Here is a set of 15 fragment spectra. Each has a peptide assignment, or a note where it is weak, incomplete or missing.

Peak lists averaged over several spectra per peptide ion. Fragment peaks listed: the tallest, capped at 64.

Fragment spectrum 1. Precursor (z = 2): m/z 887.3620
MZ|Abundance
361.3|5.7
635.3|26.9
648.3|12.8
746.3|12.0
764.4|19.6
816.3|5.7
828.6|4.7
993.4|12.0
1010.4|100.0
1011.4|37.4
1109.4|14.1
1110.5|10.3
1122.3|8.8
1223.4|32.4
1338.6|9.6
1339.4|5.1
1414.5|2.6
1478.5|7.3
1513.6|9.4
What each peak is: 361.3 [y3], 635.3 [y5], 1010.4 [y8], 1109.4 [y9], 1223.4 [y10], 1338.6 [y11], 764.4 [b7], 993.4 [y8-17], 648.3 [b6-17], 746.3 [b7-18], 1122.3 [b10-17], 1011.4 [y8 M+1], 1110.5 [y9 M+1], 1339.4 [y11 M+1]
Ranked matches: {"SFSNDNVNNM(+15.99)C(+57.02)NVDK": "90%"}
Modifications: oxidation on M10 and carbamidomethylation on C11
Molecular formula: C69H108N22O29S2

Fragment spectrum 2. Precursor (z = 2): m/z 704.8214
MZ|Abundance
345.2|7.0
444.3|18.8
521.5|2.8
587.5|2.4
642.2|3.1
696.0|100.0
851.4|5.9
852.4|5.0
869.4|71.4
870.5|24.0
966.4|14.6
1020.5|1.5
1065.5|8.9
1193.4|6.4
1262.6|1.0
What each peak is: 1193.4 [y11], 444.3 [b4], 869.4 [b8], 851.4 [b8-18], 1020.5 [b10-17], 966.4 [b9 or y10-98], 696.0 [p-18^2+], 870.5 [b8 M+1]
Ranked matches: {"NTEVKEPAPAT(+79.97)TA": "55%", "NTEVKEPAPATT(+79.97)A": "35%"}

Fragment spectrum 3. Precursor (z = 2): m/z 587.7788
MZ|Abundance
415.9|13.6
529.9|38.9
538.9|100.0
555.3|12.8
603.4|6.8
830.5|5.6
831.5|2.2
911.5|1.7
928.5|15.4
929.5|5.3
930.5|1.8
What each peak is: 603.4 [y6], 928.5 [y9], 830.5 [y9-98], 911.5 [y9-17], 415.9 [y9-98^2+], 555.3 [b5-17], 930.5 [b10-98], 538.9 [p-98^2+], 831.5 [y9-98 M+1], 929.5 [y9 M+1]
Ranked matches: {"VFS(+79.97)GTVATGQK": "70%", "VFSGT(+79.97)VATGQK": "15%"}

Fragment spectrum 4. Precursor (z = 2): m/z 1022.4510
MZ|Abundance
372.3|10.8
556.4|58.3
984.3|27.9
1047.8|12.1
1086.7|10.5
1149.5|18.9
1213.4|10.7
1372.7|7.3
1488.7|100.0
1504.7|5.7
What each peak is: 1149.5 [y9], 1488.7 [y12], 372.3 [b3], 556.4 [b5]
Ranked matches: {"SFHAIPIEVFS(+79.97)DTEDEK": "40%", "SFHAIPIEVFSDT(+79.97)EDEK": "20%"}

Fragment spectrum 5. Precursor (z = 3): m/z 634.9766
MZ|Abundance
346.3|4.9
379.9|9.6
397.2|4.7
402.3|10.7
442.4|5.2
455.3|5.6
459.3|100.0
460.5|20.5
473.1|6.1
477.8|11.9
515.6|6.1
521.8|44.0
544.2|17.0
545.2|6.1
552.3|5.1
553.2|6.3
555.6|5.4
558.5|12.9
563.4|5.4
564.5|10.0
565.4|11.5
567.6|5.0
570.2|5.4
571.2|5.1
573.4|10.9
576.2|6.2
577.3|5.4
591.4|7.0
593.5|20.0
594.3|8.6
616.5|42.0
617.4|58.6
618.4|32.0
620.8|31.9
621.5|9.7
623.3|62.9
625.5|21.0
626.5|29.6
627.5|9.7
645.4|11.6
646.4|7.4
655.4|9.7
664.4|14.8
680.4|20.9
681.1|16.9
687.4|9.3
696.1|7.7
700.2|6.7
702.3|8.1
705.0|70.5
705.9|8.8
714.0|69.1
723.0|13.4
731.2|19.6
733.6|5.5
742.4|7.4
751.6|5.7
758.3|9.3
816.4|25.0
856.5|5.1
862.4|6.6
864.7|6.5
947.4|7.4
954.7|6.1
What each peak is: 402.3 [y3], 459.3 [y4], 558.5 [y5], 645.4 [y6], 379.9 [y7^2+], 954.7 [y9], 477.8 [y9^2+], 593.5 [y12^2+], 680.4 [y14^2+], 731.2 [y15^2+], 544.2 [b5], 862.4 [b9], 573.4 [b12^2+], 723.0 [b15^2+], 620.8 [b13-18^2+], 664.4 [b14-18^2+], 714.0 [b15-18^2+], 758.3 [y7 or b8-17], 460.5 [y4 M+1], 545.2 [b5 M+1]
Ranked matches: {"(+42.01)-GDNNTSSGSSPVLSVGNIR": "99%"}
Modifications: acetylation on the N-terminus
Molecular formula: C76H127N25O32

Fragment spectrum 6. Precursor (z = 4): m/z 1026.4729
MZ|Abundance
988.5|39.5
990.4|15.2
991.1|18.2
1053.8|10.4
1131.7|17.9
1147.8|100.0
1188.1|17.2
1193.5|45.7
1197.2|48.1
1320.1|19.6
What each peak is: 1131.7 [y9], 1147.8 [y19^2+], 1197.2 [y20^2+], 1193.5 [y30^3+], 1188.1 [y20-18^2+]
Ranked matches: {"MNS(+79.97)IDHIYNIDSLNVIDQGNDKNYDNEEKEINKK": "25%", "MNSIDHIYNIDS(+79.97)LNVIDQGNDKNYDNEEKEINKK": "25%", "MNSIDHIY(+79.97)NIDSLNVIDQGNDKNYDNEEKEINKK": "10%"}

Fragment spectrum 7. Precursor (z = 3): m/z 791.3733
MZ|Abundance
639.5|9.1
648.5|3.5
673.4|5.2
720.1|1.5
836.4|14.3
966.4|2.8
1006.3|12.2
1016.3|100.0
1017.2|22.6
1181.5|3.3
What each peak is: 1016.3 [y16^2+], 1006.3 [b16^2+], 836.4 [b7-17]
Ranked matches: {"NNILFNHNVNNNEYYFSQK": "60%"}

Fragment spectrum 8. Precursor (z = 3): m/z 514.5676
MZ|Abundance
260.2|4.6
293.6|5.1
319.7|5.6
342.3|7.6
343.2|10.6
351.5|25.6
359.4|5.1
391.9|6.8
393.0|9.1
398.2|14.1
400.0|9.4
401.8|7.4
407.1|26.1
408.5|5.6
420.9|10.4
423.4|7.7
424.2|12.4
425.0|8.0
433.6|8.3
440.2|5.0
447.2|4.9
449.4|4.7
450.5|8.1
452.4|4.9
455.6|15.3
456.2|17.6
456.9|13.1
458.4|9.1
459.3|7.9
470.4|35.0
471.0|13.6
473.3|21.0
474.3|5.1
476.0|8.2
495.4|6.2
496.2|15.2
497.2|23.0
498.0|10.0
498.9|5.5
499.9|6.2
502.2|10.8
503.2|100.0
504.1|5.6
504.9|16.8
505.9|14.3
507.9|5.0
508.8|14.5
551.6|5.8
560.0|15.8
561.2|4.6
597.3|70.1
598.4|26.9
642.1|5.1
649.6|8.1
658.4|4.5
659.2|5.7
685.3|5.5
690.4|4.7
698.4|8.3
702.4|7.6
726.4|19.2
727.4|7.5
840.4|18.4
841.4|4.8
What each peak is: 260.2 [y2], 423.4 [y3], 597.3 [y5], 726.4 [y6], 840.4 [y7], 420.9 [y7^2+], 702.4 [b5], 473.3 [b7^2+], 658.4 [y11-98^2+], 407.1 [b3-17], 685.3 [b5-17], 649.6 [b11-98^2+], 424.2 [b3 or b7-98^2+], 698.4 [b11^2+ or y11-18^2+], 508.8 [p-18^3+], 598.4 [y5 M+1], 727.4 [y6 M+1], 841.4 [y7 M+1]
Ranked matches: {"KKS(+79.97)YDNESSYIK": "65%", "KKSY(+79.97)DNESSYIK": "35%"}

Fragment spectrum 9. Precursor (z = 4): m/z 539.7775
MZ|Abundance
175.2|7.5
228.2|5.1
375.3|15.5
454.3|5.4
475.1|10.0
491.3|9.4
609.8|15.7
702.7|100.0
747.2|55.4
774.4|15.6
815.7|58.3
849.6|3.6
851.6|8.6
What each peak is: 175.2 [y1], 375.3 [y3], 774.4 [y6], 475.1 [y12^3+], 747.2 [y13^2+], 815.7 [y14^2+], 454.3 [b9^2+], 702.7 [y12-18^2+], 609.8 [b12-18^2+ or b12-17^2+]
Ranked matches: {"GLLDKHATASQLFDHFAER": "90%"}
Modifications: none
Molecular formula: C96H146N28O29

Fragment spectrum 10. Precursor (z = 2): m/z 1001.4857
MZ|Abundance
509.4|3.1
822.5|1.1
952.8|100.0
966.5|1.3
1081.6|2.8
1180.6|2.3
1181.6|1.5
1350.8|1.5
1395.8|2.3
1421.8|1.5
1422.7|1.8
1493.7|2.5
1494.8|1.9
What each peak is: 509.4 [y5], 1081.6 [y11], 1180.6 [y12], 1350.8 [y14], 1421.8 [y15], 822.5 [b8], 1422.7 [b14], 1493.7 [b15], 1395.8 [b15-98], 952.8 [p-98^2+], 1181.6 [y12 M+1], 1494.8 [b15 M+1]
Ranked matches: {"RS(+79.97)ASVAGIVGADEEAPPAPK": "50%", "RSAS(+79.97)VAGIVGADEEAPPAPK": "40%"}

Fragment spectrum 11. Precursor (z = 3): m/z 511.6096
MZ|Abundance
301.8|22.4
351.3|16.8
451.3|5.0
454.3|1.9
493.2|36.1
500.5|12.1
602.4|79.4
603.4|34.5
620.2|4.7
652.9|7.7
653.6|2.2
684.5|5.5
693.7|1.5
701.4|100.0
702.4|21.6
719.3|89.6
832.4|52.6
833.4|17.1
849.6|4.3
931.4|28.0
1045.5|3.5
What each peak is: 602.4 [y6], 301.8 [y6^2+], 701.4 [y7], 351.3 [y7^2+], 652.9 [y12^2+], 620.2 [b5], 719.3 [b6], 832.4 [b7], 931.4 [b8], 603.4 [y6 M+1], 702.4 [y7 M+1], 833.4 [b7 M+1]
Ranked matches: {"NNIYDVLVIPGGMK": "90%"}
Modifications: none
Molecular formula: C69H113N17O20S

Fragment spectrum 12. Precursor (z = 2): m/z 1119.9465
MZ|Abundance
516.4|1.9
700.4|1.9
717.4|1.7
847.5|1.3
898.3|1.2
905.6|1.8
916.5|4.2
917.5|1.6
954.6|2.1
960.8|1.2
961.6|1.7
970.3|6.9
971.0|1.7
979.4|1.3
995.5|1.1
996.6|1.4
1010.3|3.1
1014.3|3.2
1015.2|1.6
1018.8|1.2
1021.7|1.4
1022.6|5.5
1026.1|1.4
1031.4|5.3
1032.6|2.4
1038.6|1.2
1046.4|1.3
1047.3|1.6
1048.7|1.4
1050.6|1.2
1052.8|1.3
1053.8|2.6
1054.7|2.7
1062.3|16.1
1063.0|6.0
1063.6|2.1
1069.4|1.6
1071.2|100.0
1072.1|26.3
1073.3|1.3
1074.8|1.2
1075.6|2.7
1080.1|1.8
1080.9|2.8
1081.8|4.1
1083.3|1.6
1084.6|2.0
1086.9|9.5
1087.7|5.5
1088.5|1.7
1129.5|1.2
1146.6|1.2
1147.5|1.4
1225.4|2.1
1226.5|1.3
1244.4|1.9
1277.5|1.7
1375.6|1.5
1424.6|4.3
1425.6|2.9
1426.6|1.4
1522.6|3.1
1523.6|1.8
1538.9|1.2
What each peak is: 1014.3 [y8], 1522.6 [y12], 954.6 [y16^2+], 1225.4 [b11], 916.5 [y8-98], 1031.4 [y9-98], 1277.5 [y11-98], 1424.6 [y12-98], 1071.2 [p-98^2+], 917.5 [y8-98 M+1], 1015.2 [y8 M+1], 1032.6 [y9-98 M+1], 1425.6 [y12-98 M+1], 1523.6 [y12 M+1]
Ranked matches: {"SDENSAIFMDDS(+79.97)ESDVNRK": "50%", "SDENSAIFMDDSES(+79.97)DVNRK": "45%"}

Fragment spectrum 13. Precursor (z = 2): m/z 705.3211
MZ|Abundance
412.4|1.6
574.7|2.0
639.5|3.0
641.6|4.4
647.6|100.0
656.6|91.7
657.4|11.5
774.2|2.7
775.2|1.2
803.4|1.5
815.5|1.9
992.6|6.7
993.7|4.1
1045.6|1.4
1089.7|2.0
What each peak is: 992.6 [y8], 656.6 [p-98^2+], 993.7 [y8 M+1]
Ranked matches: {"YS(+79.97)SFDQKVDIK": "40%", "YSS(+79.97)FDQKVDIK": "15%"}

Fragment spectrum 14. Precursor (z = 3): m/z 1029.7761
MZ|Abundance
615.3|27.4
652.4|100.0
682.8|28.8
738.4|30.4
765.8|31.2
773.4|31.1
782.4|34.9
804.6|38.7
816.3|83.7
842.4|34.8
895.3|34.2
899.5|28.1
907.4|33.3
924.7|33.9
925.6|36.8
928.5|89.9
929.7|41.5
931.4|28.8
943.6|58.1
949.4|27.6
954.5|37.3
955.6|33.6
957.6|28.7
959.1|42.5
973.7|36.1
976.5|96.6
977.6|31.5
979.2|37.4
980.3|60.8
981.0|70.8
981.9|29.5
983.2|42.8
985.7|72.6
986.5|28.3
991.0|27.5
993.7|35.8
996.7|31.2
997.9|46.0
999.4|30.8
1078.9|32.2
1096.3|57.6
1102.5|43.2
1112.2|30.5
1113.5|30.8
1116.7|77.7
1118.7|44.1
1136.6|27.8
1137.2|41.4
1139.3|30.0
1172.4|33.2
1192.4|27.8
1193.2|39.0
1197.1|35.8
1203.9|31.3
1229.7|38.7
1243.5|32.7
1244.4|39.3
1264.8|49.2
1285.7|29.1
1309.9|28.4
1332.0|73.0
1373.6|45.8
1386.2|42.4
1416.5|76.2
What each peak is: 652.4 [y5], 928.5 [y7], 1285.7 [y10], 1416.5 [y11], 899.5 [y14^2+], 1136.6 [y19^2+], 1193.2 [y20^2+], 959.1 [b18^2+], 1332.0 [b24^2+], 991.0 [y16-18^2+], 816.3 [b8 or y13^2+]
Ranked matches: {"SDENSGLLGTDSNS(+79.97)TIMNNEYLNLDYK": "45%", "SDENSGLLGTDSNST(+79.97)IMNNEYLNLDYK": "20%", "SDENSGLLGTDS(+79.97)NSTIMNNEYLNLDYK": "10%", "SDENSGLLGT(+79.97)DSNSTIMNNEYLNLDYK": "5%"}

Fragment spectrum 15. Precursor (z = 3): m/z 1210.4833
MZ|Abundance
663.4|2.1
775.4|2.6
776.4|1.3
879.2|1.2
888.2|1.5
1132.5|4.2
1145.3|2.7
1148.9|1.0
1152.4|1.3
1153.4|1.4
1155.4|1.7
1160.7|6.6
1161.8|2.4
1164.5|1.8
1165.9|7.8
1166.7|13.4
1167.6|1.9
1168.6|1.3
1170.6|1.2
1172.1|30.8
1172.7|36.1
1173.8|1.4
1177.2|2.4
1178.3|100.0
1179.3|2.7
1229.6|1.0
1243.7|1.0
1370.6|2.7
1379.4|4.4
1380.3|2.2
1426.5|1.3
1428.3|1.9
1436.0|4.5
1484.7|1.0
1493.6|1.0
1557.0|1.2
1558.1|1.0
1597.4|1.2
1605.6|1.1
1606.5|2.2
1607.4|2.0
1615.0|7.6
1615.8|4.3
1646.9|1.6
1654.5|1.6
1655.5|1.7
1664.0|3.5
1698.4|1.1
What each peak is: 775.4 [y6], 663.4 [b5], 1606.5 [b26^2+], 1664.0 [b27^2+], 1145.3 [y19-98^2+], 1379.4 [b23-98^2+], 1436.0 [b24-98^2+], 1615.0 [b27-98^2+], 1178.3 [p-98^3+]
Ranked matches: {"HSC(+57.02)YDINSHEKKEES(+79.97)EENEENADNNKDER": "70%", "HSC(+57.02)YDINS(+79.97)HEKKEESEENEENADNNKDER": "15%"}

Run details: Sample origin: Plasmodium falciparum. How were the ions fragmented? By CID. Expect fragment mass errors of up to 0.5 m/z.